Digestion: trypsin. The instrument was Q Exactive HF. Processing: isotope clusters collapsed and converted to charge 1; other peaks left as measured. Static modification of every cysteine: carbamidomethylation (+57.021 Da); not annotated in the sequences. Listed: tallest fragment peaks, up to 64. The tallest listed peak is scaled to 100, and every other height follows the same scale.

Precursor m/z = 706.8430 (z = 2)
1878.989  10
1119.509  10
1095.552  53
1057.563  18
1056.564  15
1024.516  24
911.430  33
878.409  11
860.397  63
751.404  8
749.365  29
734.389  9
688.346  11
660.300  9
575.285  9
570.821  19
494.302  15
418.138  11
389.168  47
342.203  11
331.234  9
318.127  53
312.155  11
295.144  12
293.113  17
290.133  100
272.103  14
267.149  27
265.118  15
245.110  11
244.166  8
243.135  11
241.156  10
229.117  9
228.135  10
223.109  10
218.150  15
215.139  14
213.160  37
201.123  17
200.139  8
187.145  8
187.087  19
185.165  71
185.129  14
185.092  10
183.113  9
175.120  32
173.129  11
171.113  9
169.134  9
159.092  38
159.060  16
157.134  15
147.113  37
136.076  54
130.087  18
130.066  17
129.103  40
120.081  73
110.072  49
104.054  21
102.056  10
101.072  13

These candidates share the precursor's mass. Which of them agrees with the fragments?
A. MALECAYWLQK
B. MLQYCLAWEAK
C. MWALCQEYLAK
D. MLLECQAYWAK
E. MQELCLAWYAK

C (MWALCQEYLAK). b and y ions matched to peaks: 1 for A, 2 for B, 10 for C, 2 for D and 5 for E.

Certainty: 99%
Peaks accounted for: {"101.072": "imm Q", "102.056": "imm E", "104.054": "imm M", "129.103": "y1-H2O", "130.087": "y1-NH3", "136.076": "imm Y", "147.113": "y1", "159.092": "imm W", "200.139": "y2-H2O", "201.123": "y2-NH3", "218.150": "y2", "290.133": "a2", "318.127": "b2", "331.234": "y3", "389.168": "b3", "418.138": "CQE internal", "494.302": "y4", "751.404": "y6", "911.430": "y7", "1024.516": "y8", "1095.552": "y9"}